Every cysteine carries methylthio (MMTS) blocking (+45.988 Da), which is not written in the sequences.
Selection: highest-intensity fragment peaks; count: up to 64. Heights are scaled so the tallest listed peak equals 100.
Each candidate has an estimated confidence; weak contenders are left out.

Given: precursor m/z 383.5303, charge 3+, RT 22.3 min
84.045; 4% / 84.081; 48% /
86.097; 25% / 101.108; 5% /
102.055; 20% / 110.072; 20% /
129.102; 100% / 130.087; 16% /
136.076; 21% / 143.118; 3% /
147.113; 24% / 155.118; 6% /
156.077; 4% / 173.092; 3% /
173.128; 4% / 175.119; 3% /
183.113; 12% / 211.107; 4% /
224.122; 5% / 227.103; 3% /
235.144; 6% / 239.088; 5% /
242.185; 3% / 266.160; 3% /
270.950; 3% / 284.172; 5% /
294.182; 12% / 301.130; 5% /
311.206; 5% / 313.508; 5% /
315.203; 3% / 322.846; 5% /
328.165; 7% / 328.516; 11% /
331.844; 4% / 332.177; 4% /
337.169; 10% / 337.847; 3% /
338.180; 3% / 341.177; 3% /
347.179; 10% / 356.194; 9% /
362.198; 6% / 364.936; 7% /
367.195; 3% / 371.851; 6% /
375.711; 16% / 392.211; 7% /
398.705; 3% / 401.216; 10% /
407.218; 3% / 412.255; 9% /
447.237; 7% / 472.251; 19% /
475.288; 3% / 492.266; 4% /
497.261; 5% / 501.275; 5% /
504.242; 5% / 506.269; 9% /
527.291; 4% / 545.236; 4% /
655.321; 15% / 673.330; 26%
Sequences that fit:
1. M(ox)SLKPEYHK	99%
PTMs: oxidation on M1; Elemental formula: C51H81N13O15S; Matched intensity: 63%; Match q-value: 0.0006; From protein: PHD finger protein 3 (PHF3, Q92576); Observed mass: 1147.569 Da
Peak assignments: imm E-H2O at 84.045, imm K-NH3 at 84.081, imm L/I at 86.097, imm K at 101.108, imm E at 102.055, imm H at 110.072, y1-H2O at 129.102, y1-NH3 at 130.087, imm Y at 136.076, y1 at 147.113, y3^2+ at 224.122, y2-H2O at 266.160, y2 at 284.172, y5-H2O^2+ at 328.165, y5^2+ at 337.169, p-CH4SO^3+ at 362.198, y6-H2O^2+ at 392.211, y6^2+ at 401.216, b4-CH4SO at 412.255, y3 at 447.237, y8-H2O^2+ at 492.266, y8^2+ at 501.275, y5-H2O at 655.321, y5 at 673.330

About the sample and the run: Organism of origin: Homo sapiens. Sample conditions: strain: HEK293T; material: cells (anti-FLAG immunoprecipitate); time: 48 h after transfection. Proteolysis: trypsin. Spectra from Q Exactive, fragmentation method HCD.